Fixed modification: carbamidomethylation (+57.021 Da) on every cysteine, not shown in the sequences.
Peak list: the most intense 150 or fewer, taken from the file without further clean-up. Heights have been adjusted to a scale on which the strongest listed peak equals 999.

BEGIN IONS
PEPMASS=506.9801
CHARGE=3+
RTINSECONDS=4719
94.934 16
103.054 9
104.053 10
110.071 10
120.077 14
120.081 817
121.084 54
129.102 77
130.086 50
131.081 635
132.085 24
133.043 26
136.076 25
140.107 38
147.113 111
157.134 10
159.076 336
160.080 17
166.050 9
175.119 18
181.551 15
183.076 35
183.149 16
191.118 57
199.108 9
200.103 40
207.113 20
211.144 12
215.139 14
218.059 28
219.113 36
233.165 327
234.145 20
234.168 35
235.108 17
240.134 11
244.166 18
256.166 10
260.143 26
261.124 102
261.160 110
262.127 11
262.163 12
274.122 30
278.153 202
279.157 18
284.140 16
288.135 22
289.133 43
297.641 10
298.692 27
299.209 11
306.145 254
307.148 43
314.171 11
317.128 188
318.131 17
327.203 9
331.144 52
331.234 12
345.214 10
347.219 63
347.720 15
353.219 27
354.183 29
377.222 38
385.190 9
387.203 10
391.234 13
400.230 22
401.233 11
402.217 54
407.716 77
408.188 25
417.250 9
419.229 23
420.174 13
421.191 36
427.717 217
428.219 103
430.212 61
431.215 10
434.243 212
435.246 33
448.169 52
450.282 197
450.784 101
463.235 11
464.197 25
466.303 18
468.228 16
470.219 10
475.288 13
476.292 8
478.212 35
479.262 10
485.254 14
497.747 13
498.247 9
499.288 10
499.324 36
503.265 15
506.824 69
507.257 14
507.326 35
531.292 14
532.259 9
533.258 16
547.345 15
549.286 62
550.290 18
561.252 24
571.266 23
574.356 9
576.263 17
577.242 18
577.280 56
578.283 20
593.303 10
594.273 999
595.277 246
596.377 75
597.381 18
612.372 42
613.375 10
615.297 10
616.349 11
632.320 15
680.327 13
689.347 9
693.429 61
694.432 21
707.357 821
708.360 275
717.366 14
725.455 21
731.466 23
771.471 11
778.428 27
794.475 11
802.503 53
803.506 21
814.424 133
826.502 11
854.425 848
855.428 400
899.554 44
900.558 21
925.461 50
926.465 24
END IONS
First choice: GKLEAIITPPPAK(+56.03)K - weak
Fragment ions: y1-H2O (129.10); y1-NH3 (130.09); y1 (147.11); y5(2+) (298.69); b3 (299.21); y2 (331.23); y6(2+) (347.22); y6(2+) iso1 (347.72); b5 (499.29); y4 (499.32); y5 (596.38); y5 iso1 (597.38); b6 (612.37); b6 iso1 (613.38); y6 (693.43); y6 iso1 (694.43); b7 (725.46); y7 (794.48); b8 (826.50)

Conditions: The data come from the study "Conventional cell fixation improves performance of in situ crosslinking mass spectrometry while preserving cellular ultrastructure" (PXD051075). Organisms in this study: Escherichia coli and Homo sapiens. Sample conditions: strain: A549; material: cells; treatment: 4% formaldehyde fixation; dose: 1 mM labeling reagent; time: 30 min labeling; medium: Ham's F-12K with 10% FBS. Digestion was done with trypsin. Data were collected with HCD fragmentation on Orbitrap Eclipse.